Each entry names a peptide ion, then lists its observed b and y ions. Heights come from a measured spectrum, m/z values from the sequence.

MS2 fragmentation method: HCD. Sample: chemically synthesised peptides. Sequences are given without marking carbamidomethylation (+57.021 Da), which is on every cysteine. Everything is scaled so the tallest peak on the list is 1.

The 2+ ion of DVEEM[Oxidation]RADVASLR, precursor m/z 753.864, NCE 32
545.341 1.000 "y_5"
175.119 0.703 "y_1"
696.351 0.608 "y_12(2+)"
517.774 0.311 "y_9(2+)"
962.388 0.311 "b_8"
215.103 0.243 "b_2"
731.405 0.216 "y_7"
582.296 0.203 "y_10(2+)"
375.235 0.162 "y_3"
446.272 0.149 "y_4"
444.257 0.135 "y_8(2+)"
660.367 0.135 "y_6"
344.145 0.108 "b_3"
288.203 0.095 "y_2"
1061.457 0.068 "b_9"
1219.526 0.068 "b_11"
473.188 0.054 "b_4"
847.361 0.054 "b_7"
1132.494 0.054 "b_10"

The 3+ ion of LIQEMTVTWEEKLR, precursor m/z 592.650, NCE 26
775.388 1.000 "y_12(2+)"
711.358 0.360 "y_11(2+)"
227.175 0.190 "b_2"
646.837 0.170 "y_10(2+)"
961.510 0.160 "y_7"
831.930 0.130 "y_13(2+)"
581.317 0.120 "y_9(2+)"
481.259 0.090 "y_7(2+)"
860.462 0.080 "y_6"
530.793 0.070 "y_8(2+)"
674.383 0.060 "y_5"
355.234 0.050 "b_3"
1161.626 0.050 "y_9"
1060.579 0.040 "y_8"
545.341 0.030 "y_4"
1292.667 0.030 "y_10"
175.119 0.020 "y_1"
288.203 0.020 "y_2"
416.298 0.020 "y_3"
430.735 0.020 "y_6(2+)"
484.277 0.020 "b_4"

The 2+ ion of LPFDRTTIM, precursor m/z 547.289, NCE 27
490.747 1.000 "y_8(2+)"
883.434 0.390 "y_7"
980.487 0.270 "y_8"
831.436 0.210 "b_7"
150.058 0.180 "y_1"
416.222 0.170 "b_7(2+)"
944.520 0.110 "b_8"
736.366 0.100 "y_6"
211.144 0.080 "b_2"
472.764 0.080 "b_8(2+)"
263.142 0.060 "y_2"
621.339 0.030 "y_5"
730.388 0.010 "b_6"

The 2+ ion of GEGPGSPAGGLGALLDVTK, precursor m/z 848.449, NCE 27
1211.699 1.000 "y_13"
755.417 0.700 "y_17(2+)"
726.906 0.480 "y_16(2+)"
485.199 0.320 "b_6"
1043.609 0.200 "y_11"
606.353 0.190 "y_13(2+)"
816.483 0.130 "y_8"
248.160 0.090 "y_2"
462.256 0.090 "y_4"
986.588 0.070 "y_10"
575.340 0.060 "y_5"
653.289 0.060 "b_8"
1114.647 0.060 "y_12"
1298.731 0.060 "y_14"
347.229 0.050 "y_3"
688.424 0.050 "y_6"
649.869 0.040 "y_14(2+)"
147.113 0.030 "y_1"
398.167 0.030 "b_5"
759.461 0.030 "y_7"
880.416 0.030 "b_11"
929.567 0.030 "y_9"
1355.753 0.030 "y_15"
187.071 0.020 "b_2"
244.093 0.020 "b_3"
341.146 0.020 "b_4"
710.310 0.020 "b_9"
1008.474 0.020 "b_13"
1121.559 0.020 "b_14"
1234.643 0.020 "b_15"
1349.670 0.020 "b_16"
582.252 0.010 "b_7"
767.332 0.010 "b_10"
1448.738 0.010 "b_17"
1452.806 0.010 "y_16"

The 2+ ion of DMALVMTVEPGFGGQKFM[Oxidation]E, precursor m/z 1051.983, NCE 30
1113.503 1.000 "y_10"
318.112 0.910 "b_3"
431.196 0.690 "b_4"
530.264 0.440 "b_5"
247.075 0.220 "b_2"
1242.546 0.190 "y_11"
812.361 0.170 "y_7"
570.259 0.160 "y_4"
661.305 0.100 "b_6"
762.352 0.100 "b_7"
1341.614 0.100 "y_12"
295.096 0.080 "y_2"
1016.451 0.080 "y_9"
1442.662 0.080 "y_13"
442.164 0.050 "y_3"
755.339 0.050 "y_6"
1573.703 0.050 "y_14"
557.255 0.040 "y_10(2+)"
861.421 0.040 "b_8"
959.429 0.040 "y_8"
990.463 0.040 "b_9"
148.060 0.020 "y_1"
621.777 0.020 "y_11(2+)"
698.318 0.020 "y_5"

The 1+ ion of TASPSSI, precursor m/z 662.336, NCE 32
403.219 1.000 "y_4"
490.251 0.310 "y_5"
219.134 0.170 "y_2"
306.166 0.140 "y_3"
173.092 0.120 "b_2"
260.124 0.100 "b_3"
357.177 0.040 "b_4"
444.209 0.040 "b_5"
531.241 0.040 "b_6"

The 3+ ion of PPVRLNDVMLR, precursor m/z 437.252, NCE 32
606.848 1.000 "y_10(2+)"
518.312 0.130 "y_4"
175.119 0.100 "y_1"
558.321 0.080 "y_9(2+)"
419.243 0.060 "y_3"
860.466 0.040 "y_7"
288.203 0.020 "y_2"
396.722 0.020 "b_7(2+)"
508.787 0.020 "y_8(2+)"
747.382 0.010 "y_6"

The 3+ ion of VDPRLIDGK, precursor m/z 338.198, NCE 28
399.745 1.000 "y_7(2+)"
204.134 0.630 "y_2"
215.103 0.130 "b_2"
147.113 0.100 "y_1"
319.161 0.070 "y_3"
545.329 0.030 "y_5"
457.259 0.020 "y_8(2+)"
432.245 0.010 "y_4"

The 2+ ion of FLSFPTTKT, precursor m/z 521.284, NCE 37
547.309 1.000 "y_5"
261.160 0.410 "b_2"
781.409 0.370 "y_7"
248.160 0.220 "y_2"
349.208 0.220 "y_3"
694.377 0.140 "y_6"
348.192 0.130 "b_3"
450.256 0.110 "y_4"
894.493 0.070 "y_8"
274.158 0.060 "y_5(2+)"

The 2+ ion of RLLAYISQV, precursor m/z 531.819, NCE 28
617.377 1.000 "b_5"
730.461 0.960 "b_6"
817.493 0.470 "b_7"
945.552 0.280 "b_8"
454.314 0.180 "b_4"
333.177 0.170 "y_3"
246.145 0.140 "y_2"
365.734 0.100 "b_6(2+)"
409.250 0.100 "b_7(2+)"
118.086 0.090 "y_1"
383.277 0.050 "b_3"
309.192 0.030 "b_5(2+)"
446.261 0.030 "y_4"

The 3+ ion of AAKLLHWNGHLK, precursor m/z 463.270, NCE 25
623.364 1.000 "y_10(2+)"
559.317 0.540 "y_9(2+)"
564.807 0.490 "b_10(2+)"
754.399 0.370 "y_6"
568.320 0.320 "y_5"
658.883 0.320 "y_11(2+)"
147.113 0.300 "y_1"
446.233 0.230 "y_7(2+)"
634.404 0.230 "b_6"
621.349 0.220 "b_11(2+)"
502.775 0.210 "y_8(2+)"
317.705 0.190 "b_6(2+)"
143.081 0.170 "b_2"
454.277 0.160 "y_4"
260.197 0.140 "y_2"
377.703 0.120 "y_6(2+)"
891.458 0.090 "y_7"
410.745 0.080 "b_7(2+)"
497.345 0.040 "b_5"